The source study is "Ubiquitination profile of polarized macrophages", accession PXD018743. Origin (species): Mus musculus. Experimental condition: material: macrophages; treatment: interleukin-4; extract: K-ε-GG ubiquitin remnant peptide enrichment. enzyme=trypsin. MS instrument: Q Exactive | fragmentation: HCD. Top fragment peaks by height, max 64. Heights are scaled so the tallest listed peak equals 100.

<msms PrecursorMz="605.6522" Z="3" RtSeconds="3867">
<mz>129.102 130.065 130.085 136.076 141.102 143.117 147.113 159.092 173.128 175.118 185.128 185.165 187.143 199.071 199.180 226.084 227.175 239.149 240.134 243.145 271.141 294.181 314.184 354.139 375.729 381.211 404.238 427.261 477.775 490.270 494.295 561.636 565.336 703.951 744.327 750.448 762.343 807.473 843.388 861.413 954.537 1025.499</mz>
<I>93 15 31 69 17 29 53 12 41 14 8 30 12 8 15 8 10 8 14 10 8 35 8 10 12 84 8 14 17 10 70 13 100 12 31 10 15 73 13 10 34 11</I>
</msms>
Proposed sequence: ENQKFDVFK[GG]AISFK (firm)
Modifications: a diglycine remnant of ubiquitin on K9; Mass error: -0.8 ppm; Cleavages seen: 8 of 13; Precursor neutral mass: 1813.935 Da
Matched peaks:
  147.11 y1 +K
  294.18 y2 +F
  381.21 y3 +S
  494.30 y4 +I
  565.34 y5 +A
  807.47 y6 +K[GG]
  404.24 y6++
  954.54 y7 +F
  477.78 y7++
  762.34 b6
  861.41 b7 +V
  129.10 y1-H2O
  130.09 y1-NH3
  226.08 b2-H2O
  354.14 b3-H2O
  744.33 b6-H2O
  843.39 b7-H2O
  185.13 int AI
  314.18 int K[GG]A